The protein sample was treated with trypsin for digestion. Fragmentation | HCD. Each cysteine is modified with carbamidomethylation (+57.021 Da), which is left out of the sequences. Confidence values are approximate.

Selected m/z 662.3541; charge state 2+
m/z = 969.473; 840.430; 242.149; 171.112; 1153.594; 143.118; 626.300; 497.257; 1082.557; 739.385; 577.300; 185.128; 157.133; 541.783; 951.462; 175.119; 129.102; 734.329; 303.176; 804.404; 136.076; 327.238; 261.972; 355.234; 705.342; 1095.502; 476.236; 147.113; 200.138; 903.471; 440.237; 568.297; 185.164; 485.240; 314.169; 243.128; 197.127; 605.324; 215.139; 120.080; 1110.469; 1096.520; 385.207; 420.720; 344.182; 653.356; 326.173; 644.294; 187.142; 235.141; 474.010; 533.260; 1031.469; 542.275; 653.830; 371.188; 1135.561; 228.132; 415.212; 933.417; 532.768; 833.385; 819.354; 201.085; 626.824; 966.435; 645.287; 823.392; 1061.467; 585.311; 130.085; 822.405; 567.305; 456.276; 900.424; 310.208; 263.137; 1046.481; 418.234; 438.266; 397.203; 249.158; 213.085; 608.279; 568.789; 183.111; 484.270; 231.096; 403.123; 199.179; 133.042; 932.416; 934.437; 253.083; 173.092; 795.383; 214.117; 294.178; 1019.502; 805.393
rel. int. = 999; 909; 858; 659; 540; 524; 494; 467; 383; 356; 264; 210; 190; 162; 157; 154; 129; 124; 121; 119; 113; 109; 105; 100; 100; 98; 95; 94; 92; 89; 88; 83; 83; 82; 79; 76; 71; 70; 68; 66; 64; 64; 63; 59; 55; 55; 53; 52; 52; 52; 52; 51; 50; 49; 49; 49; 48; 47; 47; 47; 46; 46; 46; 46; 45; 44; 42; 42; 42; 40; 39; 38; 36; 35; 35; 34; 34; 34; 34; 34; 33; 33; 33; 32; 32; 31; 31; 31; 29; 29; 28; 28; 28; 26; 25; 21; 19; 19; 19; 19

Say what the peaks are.
* 143.118 = a2
* 157.133 = internal-AL-CO
* 171.112 = b2
* 175.119 = y1
* 185.128 = internal-AL
* 187.142 = internal-TL-CO
* 197.127 = internal-TL-H2O
* 213.085 = internal-ET-H2O
* 215.139 = internal-TL
* 231.096 = internal-ET
* 242.149 = b3
* 303.176 = y2
* 314.169 = internal-ALE
* 326.173 = internal-LET-H2O
* 327.238 = a4
* 344.182 = internal-LET
* 355.234 = b4
* 420.720 = y7 2+
* 440.237 = y3
* 476.236 = y8-H2O 2+
* 484.270 = b5
* 485.240 = y8 2+
* 497.257 = y4
* 541.783 = y9 2+
* 568.297 = y10-H2O 2+
* 568.789 = y10-NH3 2+
* 577.300 = y10 2+
* 626.300 = y5
* 739.385 = y6
* 840.430 = y7
* 951.462 = y8-H2O
* 969.473 = y8
* 1082.557 = y9
* 1153.594 = y10

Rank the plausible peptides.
{"AVALETLEGHQR": 0.99}

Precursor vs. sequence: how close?
The error is -0.5 ppm, given a calculated m/z of 662.3544.

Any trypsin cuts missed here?
Count: 0.

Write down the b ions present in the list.
b2, b3, b4 and b5.

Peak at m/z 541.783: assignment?
It is y9 2+ at m/z 541.783: the last 9 residues (LETLEGHQR), charge 2+.